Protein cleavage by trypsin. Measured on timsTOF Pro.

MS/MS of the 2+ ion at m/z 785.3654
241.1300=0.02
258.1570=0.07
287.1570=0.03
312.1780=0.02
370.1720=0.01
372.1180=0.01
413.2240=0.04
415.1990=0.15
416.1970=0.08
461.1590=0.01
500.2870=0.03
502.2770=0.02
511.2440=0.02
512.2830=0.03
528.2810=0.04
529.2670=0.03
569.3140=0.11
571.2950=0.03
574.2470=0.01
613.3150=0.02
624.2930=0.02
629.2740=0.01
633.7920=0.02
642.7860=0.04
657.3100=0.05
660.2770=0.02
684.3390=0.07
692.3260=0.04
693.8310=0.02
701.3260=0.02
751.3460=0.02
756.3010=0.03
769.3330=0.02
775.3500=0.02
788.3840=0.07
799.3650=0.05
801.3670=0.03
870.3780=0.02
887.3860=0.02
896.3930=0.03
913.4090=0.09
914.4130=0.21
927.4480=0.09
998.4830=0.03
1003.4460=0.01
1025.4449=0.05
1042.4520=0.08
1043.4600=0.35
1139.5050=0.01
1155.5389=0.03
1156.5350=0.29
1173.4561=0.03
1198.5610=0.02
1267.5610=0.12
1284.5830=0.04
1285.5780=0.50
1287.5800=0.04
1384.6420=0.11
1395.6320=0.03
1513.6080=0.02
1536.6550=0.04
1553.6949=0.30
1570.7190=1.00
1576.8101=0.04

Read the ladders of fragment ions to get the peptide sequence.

Since the precursor at m/z 785.3654 has charge 2+, its neutral mass is 1568.716 Da.

y ladder from the C-terminus, baseline water + proton = 19.018:
y2 312.1780: +293.1602 = possibly H + R (order not shown)
y3 413.2240: +101.0460 = T
y(n) 569.3140: +156.0900 = possibly R, or G + V (order not shown)
y(n) 684.3390: +115.0250 = D
y(n) 799.3650: +115.0260 = D
y(n) 913.4090: +114.0440 = N
y(n) 1042.4520: +129.0430 = E
y(n) 1155.5389: +113.0869 = L/I
y(n) 1284.5830: +129.0441 = E
Spacing between the final y ion and MH+: 285.14 = possibly E + R, or V + W (order not shown)

b ladder (N-terminus first), start = proton (1.007):
b(n) 415.1990: +414.1917 = an unresolved gap
b(n) 528.2810: +113.0820 = L/I
b(n) 1395.6320: +867.3510 = an unresolved gap
Last b -> MH+ - H2O (whole peptide): 156.08 = R

b 1395.6320 plus y 312.1780 differs from the neutral mass plus two protons by 137.08 = H

These steps get as far as <gap 285.14>ELENDD<gap 156.0900>THR, leaving the gaps open. L is written for L/I.

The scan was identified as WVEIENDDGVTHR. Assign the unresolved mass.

The gap of 285.14 is WV, calculated 285.148.
The gap of 156.0900 is GV, calculated 156.090.
The whole peptide comes to 1568.722 Da, against 1568.716 measured.

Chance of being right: 0.99
Peak labels: 415.20 = b(3); 1267.56 = y(11)-NH3; 569.31 = y(5); 913.41 = y(8); 1042.45 = y(9); 684.34 = y(6); 258.16 = a(2); 799.37 = y(7); 413.22 = y(3); 528.28 = b(4); 692.33 = y(12)++; 1284.58 = y(11); 642.79 = y(11)++; 1155.54 = y(10); 896.39 = y(8)-NH3; 1395.63 = b(12); 500.29 = a(4); 312.18 = y(2); 633.79 = y(11)-H2O++; 1139.51 = b(10)-H2O